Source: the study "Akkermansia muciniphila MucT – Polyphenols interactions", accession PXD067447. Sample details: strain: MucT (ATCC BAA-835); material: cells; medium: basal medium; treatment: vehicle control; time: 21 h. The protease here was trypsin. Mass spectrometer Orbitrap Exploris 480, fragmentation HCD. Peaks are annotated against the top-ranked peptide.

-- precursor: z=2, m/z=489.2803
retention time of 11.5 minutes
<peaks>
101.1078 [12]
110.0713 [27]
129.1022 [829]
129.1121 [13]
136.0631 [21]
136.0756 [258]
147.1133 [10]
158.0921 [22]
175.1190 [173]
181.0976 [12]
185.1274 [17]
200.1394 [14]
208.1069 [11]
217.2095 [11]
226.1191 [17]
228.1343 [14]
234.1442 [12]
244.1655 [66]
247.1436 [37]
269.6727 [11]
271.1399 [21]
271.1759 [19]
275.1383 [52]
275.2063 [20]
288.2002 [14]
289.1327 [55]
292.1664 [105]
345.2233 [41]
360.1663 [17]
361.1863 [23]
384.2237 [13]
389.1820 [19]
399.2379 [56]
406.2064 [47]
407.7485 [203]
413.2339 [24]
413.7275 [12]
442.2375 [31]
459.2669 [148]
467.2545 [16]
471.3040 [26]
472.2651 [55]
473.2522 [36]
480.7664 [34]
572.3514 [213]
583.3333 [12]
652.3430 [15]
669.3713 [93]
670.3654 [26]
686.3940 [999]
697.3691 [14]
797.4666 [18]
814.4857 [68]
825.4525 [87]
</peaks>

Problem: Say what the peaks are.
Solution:
175.1190	y1 +R
288.2002	y2 +L
345.2233	y3 +G
459.2669	y4 +N
572.3514	y5 +L
686.3940	y6 +N
814.4857	y7 +K
407.7485	y7^2
292.1664	b2 +YK
406.2064	b3 +N
158.0921	y1-NH3
271.1759	y2-NH3
442.2375	y4-NH3
669.3713	y6-NH3
797.4666	y7-NH3
399.2379	y7-NH3^2
275.1383	b2-NH3
389.1820	b3-NH3
480.7664	p-NH3^2
200.1394	int. NL-CO
228.1343	int. NL
101.1078	imm. K
129.1121	imm. R
136.0756	imm. Y

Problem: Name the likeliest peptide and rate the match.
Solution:
* YKNLNGLR (prob. 99%)

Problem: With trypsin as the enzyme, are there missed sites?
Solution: After K2; 1 in total.

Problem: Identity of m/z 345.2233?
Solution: m/z 345.2233 = y3; the last 3 residues (GLR), charge 1+.

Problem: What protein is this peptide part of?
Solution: Uncharacterized protein (Amuc_1229, B2URG9), residues 39 to 46.

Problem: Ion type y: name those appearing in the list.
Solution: y1, y2, y3, y4, y5, y6 and y7.